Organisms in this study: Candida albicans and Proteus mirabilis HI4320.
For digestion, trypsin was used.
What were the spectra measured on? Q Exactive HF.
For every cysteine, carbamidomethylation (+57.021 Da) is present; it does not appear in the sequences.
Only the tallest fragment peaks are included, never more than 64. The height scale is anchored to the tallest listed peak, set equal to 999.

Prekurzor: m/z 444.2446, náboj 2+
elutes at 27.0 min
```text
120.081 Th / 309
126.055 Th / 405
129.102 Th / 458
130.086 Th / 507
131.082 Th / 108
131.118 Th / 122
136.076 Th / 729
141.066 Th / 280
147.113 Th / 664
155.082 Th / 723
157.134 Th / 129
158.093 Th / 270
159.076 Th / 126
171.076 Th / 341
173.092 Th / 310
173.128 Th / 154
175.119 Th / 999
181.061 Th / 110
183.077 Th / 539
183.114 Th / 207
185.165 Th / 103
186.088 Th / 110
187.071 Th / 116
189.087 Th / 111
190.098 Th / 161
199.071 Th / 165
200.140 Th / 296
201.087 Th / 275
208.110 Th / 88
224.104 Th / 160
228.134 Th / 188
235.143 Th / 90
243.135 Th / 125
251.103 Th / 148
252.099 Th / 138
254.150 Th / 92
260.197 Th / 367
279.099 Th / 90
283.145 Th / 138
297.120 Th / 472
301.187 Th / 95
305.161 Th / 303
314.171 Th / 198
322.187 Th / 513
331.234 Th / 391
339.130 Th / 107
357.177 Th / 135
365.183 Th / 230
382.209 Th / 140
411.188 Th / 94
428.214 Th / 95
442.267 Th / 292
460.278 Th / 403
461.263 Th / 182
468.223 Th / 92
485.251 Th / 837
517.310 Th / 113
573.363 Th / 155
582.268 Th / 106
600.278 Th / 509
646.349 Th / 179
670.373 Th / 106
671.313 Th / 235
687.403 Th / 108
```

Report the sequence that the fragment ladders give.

At charge 2+, a precursor m/z of 444.2446 gives a neutral mass of 886.475 Da.

y ladder, read from the C-terminal end, beginning with water plus a proton (19.018):
y1 147.113: +128.095 = K
y2 260.197: +113.084 = L/I
y3 331.234: +71.037 = A
y4 460.278: +129.044 = E
y5 573.363: +113.085 = L/I
y6 687.403: +114.040 = N
What is left from the last y ion to MH+: 200.08 = perhaps A + E (order unknown)

b ions, from the N-terminus, starting at a proton (1.007):
b2 201.087: +200.080 = perhaps A + E (order unknown)
b4 428.214: +227.127 = perhaps A + R, or L/I + N, or Q + V (order unknown)

Result: [200.080]NLEALK, incomplete where a mass is shown. L = Leu or Ile.

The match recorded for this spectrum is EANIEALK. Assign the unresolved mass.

- EA: calculated 200.080, observed 200.080
Peptide mass: 886.476 Da (calculated).

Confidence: 99%
Explained peaks:
* 129.102 = y1-H2O
* 130.086 = y1-NH3
* 147.113 = y1
* 173.092 = a2
* 183.077 = b2-H2O
* 201.087 = b2
* 260.197 = y2
* 297.120 = b3-H2O
* 314.171 = int. IEA
* 331.234 = y3
* 357.177 = int. NIE
* 411.188 = b4-NH3
* 428.214 = b4
* 442.267 = y4-H2O
* 460.278 = y4
* 573.363 = y5
* 670.373 = y6-NH3
* 687.403 = y6